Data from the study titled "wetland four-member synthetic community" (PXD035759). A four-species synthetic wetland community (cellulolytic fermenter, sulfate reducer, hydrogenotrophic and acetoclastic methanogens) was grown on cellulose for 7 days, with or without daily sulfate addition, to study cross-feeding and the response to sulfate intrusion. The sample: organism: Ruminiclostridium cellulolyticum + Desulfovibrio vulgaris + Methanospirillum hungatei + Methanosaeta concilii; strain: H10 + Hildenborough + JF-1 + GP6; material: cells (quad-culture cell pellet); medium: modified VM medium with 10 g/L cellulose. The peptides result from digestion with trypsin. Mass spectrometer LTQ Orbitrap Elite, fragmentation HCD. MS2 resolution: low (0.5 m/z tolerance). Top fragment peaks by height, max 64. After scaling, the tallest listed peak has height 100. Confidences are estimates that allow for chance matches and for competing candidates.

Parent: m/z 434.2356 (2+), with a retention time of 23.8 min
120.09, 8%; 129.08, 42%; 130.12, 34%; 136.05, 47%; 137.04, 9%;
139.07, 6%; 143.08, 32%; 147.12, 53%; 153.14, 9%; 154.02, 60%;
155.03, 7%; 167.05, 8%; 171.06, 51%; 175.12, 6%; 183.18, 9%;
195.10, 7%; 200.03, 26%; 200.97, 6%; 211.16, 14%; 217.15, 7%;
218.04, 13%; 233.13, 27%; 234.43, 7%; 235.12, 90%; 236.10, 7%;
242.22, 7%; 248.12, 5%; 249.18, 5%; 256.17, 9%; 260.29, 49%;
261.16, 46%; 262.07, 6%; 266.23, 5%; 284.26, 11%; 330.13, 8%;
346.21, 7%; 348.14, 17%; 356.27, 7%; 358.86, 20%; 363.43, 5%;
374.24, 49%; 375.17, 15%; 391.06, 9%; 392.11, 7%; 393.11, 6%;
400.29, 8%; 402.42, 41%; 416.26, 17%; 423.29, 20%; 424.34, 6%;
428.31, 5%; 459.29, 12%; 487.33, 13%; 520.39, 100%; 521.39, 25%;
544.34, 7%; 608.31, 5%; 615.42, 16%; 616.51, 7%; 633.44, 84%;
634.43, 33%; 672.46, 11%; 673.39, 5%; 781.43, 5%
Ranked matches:
* SM[Oxidation]LPYLK (prob. 99%)
Calculated monoisotopic mass: 866.4572 Da
Error: -0.6 ppm
Backbone bonds with an ion: 5 of 6
Protein match: Transcriptional regulator, XRE family (Ccel_2793, B8I7M0)
Protein positions: 99-105
Fragment assignments: 147.12: y(1), 260.29: y(2), 423.29: y(3), 520.39: y(4), 633.44: y(5), 235.12: b(2), 348.14: b(3), 608.31: b(5), 129.08: y(1)-18, 242.22: y(2)-18, 615.42: y(5)-18, 217.15: b(2)-18, 218.04: b(2)-17, 330.13: b(3)-18, 136.05: Y immonium, 424.34: y(3)+i, 521.39: y(4)+i, 616.51: y(5)-18+i, 634.43: y(5)+i